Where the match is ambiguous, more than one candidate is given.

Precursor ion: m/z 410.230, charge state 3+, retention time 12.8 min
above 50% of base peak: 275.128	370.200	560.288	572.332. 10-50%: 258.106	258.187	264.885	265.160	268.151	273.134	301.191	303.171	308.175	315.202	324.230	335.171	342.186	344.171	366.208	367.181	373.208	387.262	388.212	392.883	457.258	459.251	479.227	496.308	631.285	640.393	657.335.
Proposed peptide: HHIALPPGAMGK (prob. 99%)
Backbone bonds with an ion: 6 of 11 | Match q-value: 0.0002 | Organism: Hordeum vulgare
Fragment ions: 335.171: y3; 560.288: y6; 657.335: y7; 275.128: b2; 388.212: b3; 459.251: b4; 572.332: b5; 370.200: b3-H2O

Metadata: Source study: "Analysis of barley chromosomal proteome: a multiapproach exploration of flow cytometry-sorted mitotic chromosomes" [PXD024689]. Sample organism: Hordeum vulgare. Sample details: strain: Morex. The proteins underwent trypsin digestion. Note that the instrument was maXis.